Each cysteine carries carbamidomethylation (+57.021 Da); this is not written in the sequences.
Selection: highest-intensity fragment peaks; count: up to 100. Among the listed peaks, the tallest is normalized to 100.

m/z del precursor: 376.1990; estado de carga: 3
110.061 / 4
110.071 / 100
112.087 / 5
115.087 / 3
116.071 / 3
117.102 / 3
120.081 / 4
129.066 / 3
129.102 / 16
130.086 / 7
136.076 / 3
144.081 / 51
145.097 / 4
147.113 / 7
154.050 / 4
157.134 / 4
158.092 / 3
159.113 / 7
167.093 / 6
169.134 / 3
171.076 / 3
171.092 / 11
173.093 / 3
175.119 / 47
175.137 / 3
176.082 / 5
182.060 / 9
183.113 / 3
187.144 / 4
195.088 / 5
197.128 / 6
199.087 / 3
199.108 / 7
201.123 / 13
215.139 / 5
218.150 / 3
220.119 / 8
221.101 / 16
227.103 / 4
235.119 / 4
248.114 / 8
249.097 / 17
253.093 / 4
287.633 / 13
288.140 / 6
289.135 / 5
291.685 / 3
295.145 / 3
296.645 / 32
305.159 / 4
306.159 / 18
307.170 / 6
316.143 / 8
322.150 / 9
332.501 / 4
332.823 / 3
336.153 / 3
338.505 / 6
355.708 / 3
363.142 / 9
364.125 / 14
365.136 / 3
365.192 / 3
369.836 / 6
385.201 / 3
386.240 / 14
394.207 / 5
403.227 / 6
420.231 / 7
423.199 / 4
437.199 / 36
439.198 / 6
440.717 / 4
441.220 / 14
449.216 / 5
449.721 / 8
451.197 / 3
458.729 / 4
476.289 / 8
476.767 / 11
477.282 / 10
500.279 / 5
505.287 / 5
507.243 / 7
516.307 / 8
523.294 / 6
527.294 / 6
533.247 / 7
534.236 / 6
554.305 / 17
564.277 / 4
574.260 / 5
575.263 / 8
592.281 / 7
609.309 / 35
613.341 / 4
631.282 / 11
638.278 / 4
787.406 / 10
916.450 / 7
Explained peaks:
175.119  y_1+
476.289  y_4+
613.341  y_5+
307.170  y_5++
787.406  y_7+
394.207  y_7++
916.450  y_8+
458.729  y_8++
338.505  y_9+++
158.092  y_1-NH3+
385.201  y_7-H2O++
449.721  y_8-H2O++
110.071  imm(H)
112.087  imm(R-NH3)
Proposed peptide: LPESSHTSLR
Posterior probability: 0.98
Next best: -
PTMs: none
Elemental formula: C47H79N15O17
Calculated monoisotopic mass: 1125.5778 Da
Precursor error: -2.4 ppm
Source protein: Tubulin-specific chaperone D (Tbcd, Q8BYA0)
Residues: 285-294
Organism: Mus musculus
Measured neutral mass: 1125.575 Da

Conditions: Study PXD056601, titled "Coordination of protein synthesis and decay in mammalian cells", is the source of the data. organism=Mus musculus. Peptides were generated by digestion with trypsin. The peptide ions were fragmented by HCD; the mass spectrometer was Orbitrap Exploris 480.